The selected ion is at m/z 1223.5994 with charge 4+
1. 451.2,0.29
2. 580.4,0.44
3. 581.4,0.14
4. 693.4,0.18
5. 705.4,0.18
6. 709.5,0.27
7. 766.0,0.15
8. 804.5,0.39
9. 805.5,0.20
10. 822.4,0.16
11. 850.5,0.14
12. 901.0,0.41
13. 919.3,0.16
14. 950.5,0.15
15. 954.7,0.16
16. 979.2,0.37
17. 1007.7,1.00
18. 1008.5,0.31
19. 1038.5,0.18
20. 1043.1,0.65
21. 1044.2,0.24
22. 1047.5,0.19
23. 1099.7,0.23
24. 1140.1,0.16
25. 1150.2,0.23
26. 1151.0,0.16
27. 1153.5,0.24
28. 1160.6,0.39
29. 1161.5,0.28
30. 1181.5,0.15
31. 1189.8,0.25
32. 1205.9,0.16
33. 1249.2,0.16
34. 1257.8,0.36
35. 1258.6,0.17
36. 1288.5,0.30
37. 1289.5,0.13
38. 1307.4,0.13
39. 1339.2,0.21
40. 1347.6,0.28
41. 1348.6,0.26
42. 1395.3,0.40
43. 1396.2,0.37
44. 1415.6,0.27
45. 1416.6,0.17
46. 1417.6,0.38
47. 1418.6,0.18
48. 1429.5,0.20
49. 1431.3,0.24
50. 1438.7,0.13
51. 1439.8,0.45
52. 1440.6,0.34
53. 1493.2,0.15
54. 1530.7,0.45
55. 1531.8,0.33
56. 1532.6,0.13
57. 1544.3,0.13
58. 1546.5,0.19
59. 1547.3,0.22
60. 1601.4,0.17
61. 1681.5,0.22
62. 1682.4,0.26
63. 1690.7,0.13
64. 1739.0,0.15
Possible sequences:
#1 [TMTpro]-AESLVDQIQELC[Carbamidomethyl]DTQDEVSQTLAGGVTNGLDFDSEELEK[TMTpro] (0.99)
Mods: a TMTpro tag on the N-terminus, carbamidomethylation on C12 and a TMTpro tag on K39
Monoisotopic mass: 4890.3738 Da
Intensity explained: 70%
Cleavages seen: 27 of 38
From protein: Charged multivesicular body protein 7 (CHMP7, Q8WUX9)
Protein positions: 344-382
Neutral mass: 4890.368 Da
Stretches of unproven order: A1-L4, Q9-E10, D13-T14, D16-E17, S19-Q20, N28-G29, D31-F32, S34-E35
Interpreted peaks: {"1007.7": "y16++", "1043.1": "y17++", "1439.8": "b23++", "1530.7": "b11", "580.4": "y2", "901.0": "y13++", "1395.3": "b22-H2O++", "1160.6": "b8", "804.5": "b5", "1417.6": "b10", "1257.8": "y21++", "1531.8": "b11 isotope", "451.2": "y1", "1161.5": "b8 isotope", "1347.6": "b21++", "1415.6": "y9", "1682.4": "b29++", "1153.5": "y7", "1099.7": "y18++", "1150.2": "y19++", "1681.5": "y28++", "805.5": "b5 isotope", "1429.5": "y24++", "1546.5": "b26++", "1047.5": "b7", "693.4": "y3", "1418.6": "b10 isotope", "705.4": "b4", "1038.5": "y6", "1601.4": "y27++", "1416.6": "y9 isotope", "1140.1": "b17++", "822.4": "y4", "919.3": "b6", "766.0": "b11++", "1739.0": "b30++", "950.5": "y14++", "1493.2": "y25++", "581.4": "y2 isotope", "850.5": "y12++", "1307.4": "y22++", "1690.7": "b12"}

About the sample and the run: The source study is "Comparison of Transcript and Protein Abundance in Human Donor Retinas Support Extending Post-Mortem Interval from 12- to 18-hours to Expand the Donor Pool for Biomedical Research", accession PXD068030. The sample under study is from Homo sapiens. Sample details: material: retina (macular punch inferior to fovea); mixed in multiplex: post-mortem interval 12 h and 18 h, 7 donors; fraction: high pH fraction 24% acetonitrile. Protease used: trypsin. Fragmentation: CID; instrument: Orbitrap Eclipse. MS2 resolution: low (0.5 m/z tolerance).